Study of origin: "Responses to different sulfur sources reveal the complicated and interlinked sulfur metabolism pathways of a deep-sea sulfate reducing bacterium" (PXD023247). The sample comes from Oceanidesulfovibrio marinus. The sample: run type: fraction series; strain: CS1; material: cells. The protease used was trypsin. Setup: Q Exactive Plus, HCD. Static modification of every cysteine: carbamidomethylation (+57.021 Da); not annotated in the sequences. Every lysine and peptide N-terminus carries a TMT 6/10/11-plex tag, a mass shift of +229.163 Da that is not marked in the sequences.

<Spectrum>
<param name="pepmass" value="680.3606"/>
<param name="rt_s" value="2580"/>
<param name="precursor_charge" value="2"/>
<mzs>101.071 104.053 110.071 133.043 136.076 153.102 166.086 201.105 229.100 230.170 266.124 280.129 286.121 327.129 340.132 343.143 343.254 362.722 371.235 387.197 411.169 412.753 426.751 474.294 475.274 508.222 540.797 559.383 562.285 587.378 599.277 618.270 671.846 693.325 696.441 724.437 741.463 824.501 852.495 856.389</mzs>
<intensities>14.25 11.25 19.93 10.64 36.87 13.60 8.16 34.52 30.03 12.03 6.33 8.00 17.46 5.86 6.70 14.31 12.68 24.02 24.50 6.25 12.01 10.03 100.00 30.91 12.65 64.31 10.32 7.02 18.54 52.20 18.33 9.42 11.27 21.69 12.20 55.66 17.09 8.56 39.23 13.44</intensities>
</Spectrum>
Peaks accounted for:
| m/z | ion |
|---|---|
| 426.751 | b5(2+) |
| 508.222 | y5 |
| 724.437 | b4 |
| 587.378 | b3 |
| 852.495 | b5 |
| 201.105 | PM-CO internal |
| 474.294 | b2 |
| 229.100 | PM internal |
| 110.071 | immonium H |
| 286.121 | PMG internal |
| 343.143 | PMGG internal |
| 101.071 | immonium Q |
| 343.254 | b1 |
| 475.274 | b6(2+) |
| 696.441 | a4 |
| 230.170 | intact tag |
| 411.169 | y4 |
| 671.846 | parent-NH3(2+) |
| 104.053 | immonium M |
| 540.797 | b7(2+) |
| 824.501 | a5 |
| 166.086 | y1 |
| 280.129 | y3 |
| 559.383 | a3 |
| 266.124 | HQ internal |
Possible sequences:
  IMIHQPMGGF 99%
Modifications: only the fixed ones | Elemental formula: C59[13C]4H99N14[15N]O14S2 | Matched intensity: 72% | Backbone bonds with an ion: 8 of 9 | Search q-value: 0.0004 | Organism: Oceanidesulfovibrio marinus | Order taken from the database: none